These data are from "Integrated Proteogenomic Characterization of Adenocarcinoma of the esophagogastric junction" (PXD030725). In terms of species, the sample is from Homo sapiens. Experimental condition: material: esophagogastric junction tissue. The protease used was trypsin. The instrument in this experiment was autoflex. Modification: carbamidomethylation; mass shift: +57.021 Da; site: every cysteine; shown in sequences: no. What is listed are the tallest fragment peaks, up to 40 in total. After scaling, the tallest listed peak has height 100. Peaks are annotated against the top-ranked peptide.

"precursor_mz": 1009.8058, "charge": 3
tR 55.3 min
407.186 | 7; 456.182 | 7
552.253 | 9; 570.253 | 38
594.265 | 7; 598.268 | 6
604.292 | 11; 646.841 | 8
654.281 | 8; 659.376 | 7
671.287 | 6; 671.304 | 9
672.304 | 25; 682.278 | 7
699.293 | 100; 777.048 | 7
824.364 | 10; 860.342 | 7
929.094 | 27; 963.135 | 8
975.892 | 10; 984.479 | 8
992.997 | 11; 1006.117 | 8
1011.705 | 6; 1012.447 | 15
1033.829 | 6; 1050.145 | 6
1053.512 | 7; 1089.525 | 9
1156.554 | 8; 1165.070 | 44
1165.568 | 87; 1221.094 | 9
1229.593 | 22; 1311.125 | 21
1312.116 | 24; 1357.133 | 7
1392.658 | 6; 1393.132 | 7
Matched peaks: 604.29 (y6), 824.36 (y8 +GY), 993.00 (y19++), 1165.07 (y22++ +PSC), 1229.59 (y23++ +E), 1311.13 (y24++ +Y), 1392.66 (y25++ +Y), 407.19 (b4), 570.25 (b5 +Y), 699.29 (b6 +E), 984.48 (y19-NH3++), 1156.55 (y22-NH3++), 1221.09 (y23-NH3++), 552.25 (b5-H2O), 860.34 (b15-NH3++), 671.30 (a6), 1165.57 (y22++ isotope)
Proposed peptide: SGVYYEPSCTQNVNHGVLVVGYGDLN(deam)GK
Conf.: likely, 80%
Other contenders: none close
Measured neutral mass: 3026.396 Da